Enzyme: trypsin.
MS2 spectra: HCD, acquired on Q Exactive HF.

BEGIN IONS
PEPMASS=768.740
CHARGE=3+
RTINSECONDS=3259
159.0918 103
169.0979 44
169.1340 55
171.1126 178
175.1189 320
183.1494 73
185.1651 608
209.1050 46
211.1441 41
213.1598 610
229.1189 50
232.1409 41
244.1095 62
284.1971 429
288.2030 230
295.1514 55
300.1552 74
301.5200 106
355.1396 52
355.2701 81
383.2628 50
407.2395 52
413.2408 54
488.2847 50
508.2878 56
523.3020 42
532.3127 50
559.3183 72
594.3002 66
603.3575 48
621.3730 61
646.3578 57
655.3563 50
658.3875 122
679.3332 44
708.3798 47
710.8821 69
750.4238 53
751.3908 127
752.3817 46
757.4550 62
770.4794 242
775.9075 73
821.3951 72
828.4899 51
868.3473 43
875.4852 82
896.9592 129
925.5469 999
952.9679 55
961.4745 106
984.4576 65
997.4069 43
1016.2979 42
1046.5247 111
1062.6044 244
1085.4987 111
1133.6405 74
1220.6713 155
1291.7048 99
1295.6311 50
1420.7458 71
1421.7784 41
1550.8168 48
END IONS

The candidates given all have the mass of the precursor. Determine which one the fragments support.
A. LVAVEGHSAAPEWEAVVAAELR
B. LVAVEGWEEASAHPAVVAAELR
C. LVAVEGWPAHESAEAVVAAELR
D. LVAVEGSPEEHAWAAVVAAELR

B

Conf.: near certain
Fragment assignments: [(175.1189, "y1"), (288.2030, "y2"), (488.2847, "y4"), (559.3183, "y5"), (658.3875, "y6"), (757.4550, "y7"), (828.4899, "y8"), (925.5469, "y9"), (1062.6044, "y10"), (1133.6405, "y11"), (1220.6713, "y12"), (1291.7048, "y13"), (646.3578, "y13^2"), (1420.7458, "y14"), (710.8821, "y14^2"), (896.9592, "y17^2"), (961.4745, "y18^2"), (1046.5247, "y20^2"), (213.1598, "b2"), (284.1971, "b3"), (383.2628, "b4"), (952.9679, "y18-NH3^2"), (185.1651, "a2"), (355.2701, "a4"), (169.0979, "int. PA"), (171.1126, "int. VA"), (209.1050, "int. AH"), (229.1189, "int. VE"), (244.1095, "int. GW"), (300.1552, "int. AVE"), (159.0918, "immonium W")]